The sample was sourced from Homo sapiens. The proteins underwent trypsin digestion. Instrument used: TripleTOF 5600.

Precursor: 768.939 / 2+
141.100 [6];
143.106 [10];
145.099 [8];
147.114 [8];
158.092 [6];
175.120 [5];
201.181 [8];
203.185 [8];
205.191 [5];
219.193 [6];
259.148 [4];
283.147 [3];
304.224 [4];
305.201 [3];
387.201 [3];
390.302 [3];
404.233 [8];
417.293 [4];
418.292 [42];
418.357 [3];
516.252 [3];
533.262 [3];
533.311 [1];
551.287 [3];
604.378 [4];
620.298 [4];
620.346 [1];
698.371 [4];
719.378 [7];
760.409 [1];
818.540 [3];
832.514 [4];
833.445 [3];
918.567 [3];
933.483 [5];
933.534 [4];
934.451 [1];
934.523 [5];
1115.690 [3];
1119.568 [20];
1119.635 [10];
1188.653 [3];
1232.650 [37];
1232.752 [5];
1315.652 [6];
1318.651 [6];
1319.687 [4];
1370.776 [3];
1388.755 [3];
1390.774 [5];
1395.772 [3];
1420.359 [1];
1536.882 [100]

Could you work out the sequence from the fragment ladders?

At charge 2+, a precursor m/z of 768.939 gives a neutral mass of 1535.863 Da.

Reading from the C-terminal end, the y series starts at water plus a proton (19.018):
y1 175.120: +156.102 = R
y3 404.233: +229.113 = a gap consistent with Q + T
y4 533.262: +129.029 = E
y5 620.298: +87.036 = S
y6 719.378: +99.080 = V
Step from the last y ion to MH+: 817.49 = residues not identified by this step

b ladder, starting at 1.007 for a proton, read from the N-terminus:
b1 418.292: +417.285 = L/I with the terminal +304.21
b2 604.378: +186.086 = W

Given the precursor mass, the b ion at 604.378 and the y ion at 719.378 break bonds that are 214.12 apart: a gap consistent with L/I + T

These steps get as far as (itraq8)-LW[214.12]VSE[229.113]R, leaving the gaps open. Any L could be I.

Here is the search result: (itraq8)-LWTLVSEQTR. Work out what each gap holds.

Gap 214.12 -> TL (214.132)
Gap 229.113 -> QT (229.106)
Total: 1535.861 Da calculated, 1535.863 Da from the precursor.

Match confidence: very strong, 99%
What each peak is:
m/z 158.09: y_1-NH3
m/z 175.12: y_1
m/z 387.20: y_3-NH3
m/z 390.30: a_1
m/z 404.23: y_3
m/z 418.29: b_1
m/z 533.26: y_4
m/z 551.29: y_9-H2O^2
m/z 604.38: b_2
m/z 620.30: y_5
m/z 719.38: y_6
m/z 933.48: y_8
m/z 1119.57: y_9